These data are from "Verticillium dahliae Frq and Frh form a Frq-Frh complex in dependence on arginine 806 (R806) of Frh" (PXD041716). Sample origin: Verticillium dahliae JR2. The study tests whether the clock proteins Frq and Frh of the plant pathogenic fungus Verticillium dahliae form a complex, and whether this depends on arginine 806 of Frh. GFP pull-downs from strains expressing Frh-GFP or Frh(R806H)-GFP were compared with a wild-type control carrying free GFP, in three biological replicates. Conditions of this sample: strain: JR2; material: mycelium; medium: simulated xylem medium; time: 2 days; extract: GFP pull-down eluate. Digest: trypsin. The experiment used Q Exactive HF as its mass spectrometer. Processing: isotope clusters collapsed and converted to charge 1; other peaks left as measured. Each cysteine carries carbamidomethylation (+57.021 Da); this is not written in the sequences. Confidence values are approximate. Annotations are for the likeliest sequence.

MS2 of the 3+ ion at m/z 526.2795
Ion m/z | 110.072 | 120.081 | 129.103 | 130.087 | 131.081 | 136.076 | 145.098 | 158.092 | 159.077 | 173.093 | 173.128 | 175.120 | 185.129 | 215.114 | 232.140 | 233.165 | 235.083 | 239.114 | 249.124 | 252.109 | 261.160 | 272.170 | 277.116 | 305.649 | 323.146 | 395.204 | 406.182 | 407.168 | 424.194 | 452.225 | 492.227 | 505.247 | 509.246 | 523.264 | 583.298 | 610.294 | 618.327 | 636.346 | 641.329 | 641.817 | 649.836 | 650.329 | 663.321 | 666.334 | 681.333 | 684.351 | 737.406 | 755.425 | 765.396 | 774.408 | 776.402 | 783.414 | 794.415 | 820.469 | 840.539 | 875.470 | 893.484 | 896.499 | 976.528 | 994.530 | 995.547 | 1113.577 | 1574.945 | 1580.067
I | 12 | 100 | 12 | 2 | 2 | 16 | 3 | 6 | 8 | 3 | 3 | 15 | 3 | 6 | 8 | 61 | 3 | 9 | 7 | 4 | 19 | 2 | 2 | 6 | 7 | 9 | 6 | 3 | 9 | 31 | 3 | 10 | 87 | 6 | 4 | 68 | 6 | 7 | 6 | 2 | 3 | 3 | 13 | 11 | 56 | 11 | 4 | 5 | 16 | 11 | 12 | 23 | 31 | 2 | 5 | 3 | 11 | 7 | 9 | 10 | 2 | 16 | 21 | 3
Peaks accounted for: y1 175.12, y2 232.14, y3 395.20, y4 452.23, y5 509.25, y6 610.29, y6²⁺ 305.65, y7 681.33, y8 794.42, y9 893.48, y10 994.53, b2 261.16, b5 583.30, b6 684.35, b7 783.41, b8 896.50, y1-NH3 158.09, y2-NH3 215.11, y7-H2O 663.32, y8-H2O 776.40, y9-H2O 875.47, y10-H2O 976.53, y11-H2O 1113.58, y13-H2O²⁺ 649.84, y13-NH3²⁺ 650.33, b6-H2O 666.33, a2 233.17, a7 755.43, internal TG-CO 131.08, internal AT-CO 145.10, internal TG 159.08, internal AT 173.09, internal LA 185.13, internal HT 239.11, internal NH 252.11, internal ANH 323.15, internal ANHT 424.19, Imm-H 110.07, Imm-F 120.08, Imm-Y 136.08
Top candidate: FLANHTVLATGGYGR [0.99]
Elemental formula: C71H109N21O20; Calculated monoisotopic mass: 1575.8158 Da; Bonds covered: 11 of 14; From protein: Succinate dehydrogenase [ubiquinone] flavoprotein subunit, mitochondrial (BJF96_g2083, A0A2J8F223); Neutral mass: 1575.817 Da